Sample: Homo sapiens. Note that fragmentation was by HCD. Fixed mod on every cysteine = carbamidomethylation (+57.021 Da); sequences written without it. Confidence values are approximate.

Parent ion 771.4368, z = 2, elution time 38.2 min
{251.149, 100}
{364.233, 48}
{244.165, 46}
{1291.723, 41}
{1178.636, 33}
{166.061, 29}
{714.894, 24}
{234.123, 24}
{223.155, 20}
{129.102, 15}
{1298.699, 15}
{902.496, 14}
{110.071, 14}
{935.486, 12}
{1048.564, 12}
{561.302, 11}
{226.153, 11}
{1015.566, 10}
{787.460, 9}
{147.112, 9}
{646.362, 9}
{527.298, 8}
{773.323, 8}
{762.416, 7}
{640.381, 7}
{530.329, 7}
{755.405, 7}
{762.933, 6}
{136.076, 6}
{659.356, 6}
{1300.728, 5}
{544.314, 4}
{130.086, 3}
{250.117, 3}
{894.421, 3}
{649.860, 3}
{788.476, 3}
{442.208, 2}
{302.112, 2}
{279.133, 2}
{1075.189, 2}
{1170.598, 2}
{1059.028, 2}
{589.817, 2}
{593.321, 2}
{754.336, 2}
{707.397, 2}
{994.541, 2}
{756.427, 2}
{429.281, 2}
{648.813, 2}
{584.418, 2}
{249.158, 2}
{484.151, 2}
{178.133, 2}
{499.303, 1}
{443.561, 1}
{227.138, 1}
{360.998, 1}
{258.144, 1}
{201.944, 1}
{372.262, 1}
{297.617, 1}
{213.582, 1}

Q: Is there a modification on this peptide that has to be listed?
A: Modifications to report: none.

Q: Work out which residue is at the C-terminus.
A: Lysine (K)

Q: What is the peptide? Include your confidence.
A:
  IHIYLDKETGKPK: 0.99

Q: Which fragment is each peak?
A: 110.07 immonium H | 129.10 y1-H2O+ | 130.09 y1-NH3+ | 136.08 immonium Y | 147.11 y1+ | 223.16 a2+ | 226.15 y2-H2O+ | 227.14 y2-NH3+ | 244.17 y2+ | 251.15 b2+ | 258.14 internal-KE | 364.23 b3+ | 372.26 y3+ | 429.28 y4+ | 499.30 a4+ | 527.30 b4+ | 530.33 y5+ | 589.82 y10++ | 640.38 b5+ | 646.36 y11++ | 649.86 b11++ | 714.89 y12++ | 755.41 b6+ | 762.93 precursor-NH3++ | 787.46 y7+ | 902.50 y8+ | 994.54 b8-H2O+ | 1015.57 y9+ | 1170.60 b10+ | 1178.64 y10+ | 1291.72 y11+ | 1298.70 b11+

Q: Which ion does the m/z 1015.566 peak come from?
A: m/z 1015.566 is labelled y9+, which refers to the last 9 residues (LDKETGKPK), charge 1+.

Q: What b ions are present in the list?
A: b2, b3, b4, b5, b6, b10 and b11.

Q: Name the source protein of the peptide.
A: RNA-binding protein EWS (EWSR1, Q01844), residues 398 to 410.